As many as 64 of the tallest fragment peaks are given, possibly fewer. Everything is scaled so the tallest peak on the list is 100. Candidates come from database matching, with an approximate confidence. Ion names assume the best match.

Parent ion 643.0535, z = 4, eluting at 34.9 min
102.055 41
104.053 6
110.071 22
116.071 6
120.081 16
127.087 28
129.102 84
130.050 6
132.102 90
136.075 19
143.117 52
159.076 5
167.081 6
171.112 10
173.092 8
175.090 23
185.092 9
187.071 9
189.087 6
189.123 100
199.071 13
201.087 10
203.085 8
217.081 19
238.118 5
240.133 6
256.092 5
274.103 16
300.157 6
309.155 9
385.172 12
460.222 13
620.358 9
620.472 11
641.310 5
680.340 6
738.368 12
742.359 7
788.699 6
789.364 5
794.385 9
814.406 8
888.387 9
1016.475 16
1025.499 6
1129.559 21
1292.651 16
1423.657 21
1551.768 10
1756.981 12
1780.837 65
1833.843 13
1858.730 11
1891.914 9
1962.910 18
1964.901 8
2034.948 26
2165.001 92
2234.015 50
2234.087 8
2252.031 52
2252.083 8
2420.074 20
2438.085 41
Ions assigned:
132.102,y1
189.123,y2
789.364,y8
203.085,b2
460.222,b4
888.387,b8
1016.475,b9
1129.559,b10
1423.657,b12
1551.768,b13
1780.837,b15
1964.901,b17
2165.001,b19
2252.031,b20
2438.085,b22
171.112,y2-H2O
300.157,y3-H2O
2034.948,y18-H2O
2234.015,b20-H2O
2420.074,b22-H2O
175.090,a2
159.076,SA internal
167.081,PS-H2O internal
173.092,AE-CO internal
185.092,PS internal
187.071,EG internal
189.087,ES-CO internal
199.071,ES-H2O internal
201.087,AE internal
217.081,ES internal
256.092,SEG-H2O internal
274.103,SEG internal
385.172,PSAE internal
102.055,E immonium
104.053,M immonium
136.075,Y immonium
Call: AMKEGNQEKIYMKNDPSAESEGL
Estimated confidence: 0.99
Theoretical neutral mass: 2568.1836 Da
Mass error: +0.5 ppm
Backbone bonds with an ion: 13 of 22
Organism: Homo sapiens
Precursor neutral mass: 2568.185 Da
Stretches of unproven order: A1-M2, K3-E4, G5-E8, Y11-M12, N14-D15, P16-S17, A18-E19

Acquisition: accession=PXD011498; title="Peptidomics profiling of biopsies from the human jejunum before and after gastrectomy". Sample species: Homo sapiens. Recorded for this sample: material: jejunum biopsy tissue; extract: peptides, guanidine HCl homogenate, acetonitrile precipitation, HLB solid phase extraction, reduced and alkylated. The peptides under study were measured in the absence of a protease digestion step. Acquisition instrument: Q Exactive.